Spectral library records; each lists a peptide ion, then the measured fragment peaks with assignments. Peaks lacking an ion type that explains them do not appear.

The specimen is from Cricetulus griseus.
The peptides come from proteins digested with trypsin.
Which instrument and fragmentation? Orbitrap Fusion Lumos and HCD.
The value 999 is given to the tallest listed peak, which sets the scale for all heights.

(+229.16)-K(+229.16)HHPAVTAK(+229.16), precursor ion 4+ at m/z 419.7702
230.170 999 intact tag
287.854 122 b3^3
294.218 132 b1^2
362.748 796 b2^2
376.277 510 y1
431.277 911 b3^2
447.313 357 y2
548.361 407 y3
587.429 162 b1
647.429 208 y4
696.492 78 a2
718.467 60 y5
724.487 161 b2
Est. probability: 0.99

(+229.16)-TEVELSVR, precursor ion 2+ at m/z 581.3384
158.093 153 y1-NH3
175.119 722 y1
230.171 871 intact tag
257.161 128 y2-NH3
274.188 74 y2
303.223 97 a1
331.219 137 b1
344.194 89 y3-NH3
432.265 58 a2
460.261 397 b2
474.304 394 y4
531.335 65 a3
559.329 436 b3
572.333 151 p-H2O^2
603.347 78 y5
660.377 114 a4
688.372 999 b4
702.415 269 y6
773.461 67 a5
801.456 431 b5
831.458 194 y7
860.493 71 a6
870.477 352 b6-H2O
888.487 472 b6
Est. probability: 0.99